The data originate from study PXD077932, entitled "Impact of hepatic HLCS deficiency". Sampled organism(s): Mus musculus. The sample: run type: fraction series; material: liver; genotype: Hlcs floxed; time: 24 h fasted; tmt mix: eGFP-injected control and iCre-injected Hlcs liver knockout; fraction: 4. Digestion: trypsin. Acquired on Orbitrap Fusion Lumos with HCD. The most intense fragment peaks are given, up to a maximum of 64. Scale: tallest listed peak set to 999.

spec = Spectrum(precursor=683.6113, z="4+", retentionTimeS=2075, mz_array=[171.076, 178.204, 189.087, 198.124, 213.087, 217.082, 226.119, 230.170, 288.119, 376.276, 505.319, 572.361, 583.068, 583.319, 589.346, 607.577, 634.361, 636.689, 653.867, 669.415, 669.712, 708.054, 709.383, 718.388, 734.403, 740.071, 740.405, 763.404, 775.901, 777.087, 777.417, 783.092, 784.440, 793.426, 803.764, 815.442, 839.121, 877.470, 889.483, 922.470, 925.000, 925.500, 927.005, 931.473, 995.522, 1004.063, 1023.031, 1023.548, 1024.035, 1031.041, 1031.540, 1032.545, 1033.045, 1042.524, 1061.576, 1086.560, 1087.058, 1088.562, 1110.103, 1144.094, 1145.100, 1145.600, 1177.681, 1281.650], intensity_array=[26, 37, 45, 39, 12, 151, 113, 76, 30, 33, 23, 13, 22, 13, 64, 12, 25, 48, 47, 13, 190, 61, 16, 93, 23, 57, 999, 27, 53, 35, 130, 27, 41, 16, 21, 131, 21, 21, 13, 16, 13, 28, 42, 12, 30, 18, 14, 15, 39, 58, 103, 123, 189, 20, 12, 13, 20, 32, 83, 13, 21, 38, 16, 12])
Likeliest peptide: TDAPQPDVK[TMT6plex]DEEGK[TMT6plex]EEEK[TMT6plex]
Confidence: 99%
Elemental formula: C108[13C]12H194N25[15N]3O43
Intensity explained: 67%
Bond coverage: 16 of 17
From protein: Calnexin (Canx, P35564)
Residues: 518-535
Observed mass: 2730.416 Da
Fragment annotation:
a2 189.087
internal PQ-CO 198.124
internal PD 213.087
b2 217.082
internal PQ 226.119
cleaved tag 230.170
b3 288.119
y1 376.276
y2 505.319
internal DVK[TMT6plex] 572.361
y6++ 589.346
y3 634.361
y10+++ 636.689
y7++ 653.867
internal PDVK[TMT6plex] 669.415
y11+++ 669.712
y12+++ 708.054
y8-H2O++ 709.383
y8++ 718.388
y13+++ 740.405
y4 763.404
y9++ 775.901
y14+++ 783.092
internal PDVK[TMT6plex]D 784.440
y15+++ 815.442
y16+++ 839.121
y17+++ 877.470
y11++ 1004.063
y12++ 1061.576
y13++ 1110.103
y6 1177.681